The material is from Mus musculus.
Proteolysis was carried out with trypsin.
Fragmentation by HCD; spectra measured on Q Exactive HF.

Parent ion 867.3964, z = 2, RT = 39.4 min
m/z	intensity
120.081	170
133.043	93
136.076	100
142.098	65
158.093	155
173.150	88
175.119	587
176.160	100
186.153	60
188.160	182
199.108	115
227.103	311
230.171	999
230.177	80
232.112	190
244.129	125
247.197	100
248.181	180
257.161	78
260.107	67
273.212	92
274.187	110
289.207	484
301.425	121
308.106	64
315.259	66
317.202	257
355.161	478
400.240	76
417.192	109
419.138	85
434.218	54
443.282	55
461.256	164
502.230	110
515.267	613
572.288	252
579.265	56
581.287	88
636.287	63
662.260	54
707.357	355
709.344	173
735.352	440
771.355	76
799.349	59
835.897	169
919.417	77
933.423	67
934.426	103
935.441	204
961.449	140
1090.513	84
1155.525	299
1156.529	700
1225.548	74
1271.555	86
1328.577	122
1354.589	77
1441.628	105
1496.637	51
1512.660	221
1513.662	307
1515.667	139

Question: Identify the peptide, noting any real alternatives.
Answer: (tmt)-SM(ox)DGYPEQFC(cam)VR (very strong)

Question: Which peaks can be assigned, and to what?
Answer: 175.12 = y1 | 274.19 = y2 | 434.22 = y3 | 581.29 = y4 | 709.34 = y5 | 935.44 = y7 | 1155.53 = y9 | 317.20 = b1 | 579.27 = b3 | 636.29 = b4 | 799.35 = b5 | 158.09 = y1-NH3 | 257.16 = y2-NH3 | 417.19 = y3-NH3 | 400.24 = b2-CH4SO | 515.27 = b3-CH4SO | 572.29 = b4-CH4SO | 735.35 = b5-CH4SO | 961.45 = b7-CH4SO | 289.21 = a1 | 771.36 = a5 | 355.16 = int. PEQ | 502.23 = int. PEQF | 662.26 = int. PEQFC(cam) | 120.08 = imm F | 133.04 = imm C(cam) | 136.08 = imm Y | 230.17 = intact tag

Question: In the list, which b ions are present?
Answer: b1, b3, b4 and b5.

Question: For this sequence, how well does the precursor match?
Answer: Computed m/z 867.3949, giving +1.8 ppm error.